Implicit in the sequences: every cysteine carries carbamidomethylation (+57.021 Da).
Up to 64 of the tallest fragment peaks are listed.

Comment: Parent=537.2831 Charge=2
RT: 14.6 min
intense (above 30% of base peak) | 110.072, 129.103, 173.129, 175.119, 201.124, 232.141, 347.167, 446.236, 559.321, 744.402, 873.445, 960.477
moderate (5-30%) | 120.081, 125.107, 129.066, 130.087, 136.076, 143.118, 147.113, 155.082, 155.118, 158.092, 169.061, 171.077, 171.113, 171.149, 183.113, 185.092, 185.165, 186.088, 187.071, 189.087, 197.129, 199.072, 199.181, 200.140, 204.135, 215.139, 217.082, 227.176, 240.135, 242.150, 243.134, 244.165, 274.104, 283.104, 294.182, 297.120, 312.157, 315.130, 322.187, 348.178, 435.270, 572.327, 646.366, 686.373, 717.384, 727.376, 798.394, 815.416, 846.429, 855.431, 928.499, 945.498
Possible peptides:
1. LSEGQLVDGR (confidence 0.99)
Modified residues: none
Precursor error: +0.3 ppm
Intensity explained: 56%
Precursor neutral mass: 1072.552 Da
Assignments:
y1: 175.119
y2: 232.141
y3: 347.167
y4: 446.236
y5: 559.321
y7: 744.402
y8: 873.445
y9: 960.477
b2: 201.124
y1-NH3: 158.092
y7-NH3: 727.376
y8-H2O: 855.431
b2-H2O: 183.113
b3-H2O: 312.157
a2: 173.129
int. EG-H2O: 169.061
int. GQ: 186.088
int. EG: 187.071
int. SE-CO: 189.087
int. SE-H2O: 199.072
int. SE: 217.082
int. QL: 242.150
int. SEG: 274.104
int. EGQ-H2O: 297.120
int. EGQ: 315.130
Apparently also in the isolation window: GSLENHLFR/2 at m/z 536.78, with y2 322.187, y3 435.270, y4 572.327, y5 686.373, y6 815.416, y7 928.499

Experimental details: Proteins were proteolysed with trypsin. The spectra were recorded on Q Exactive.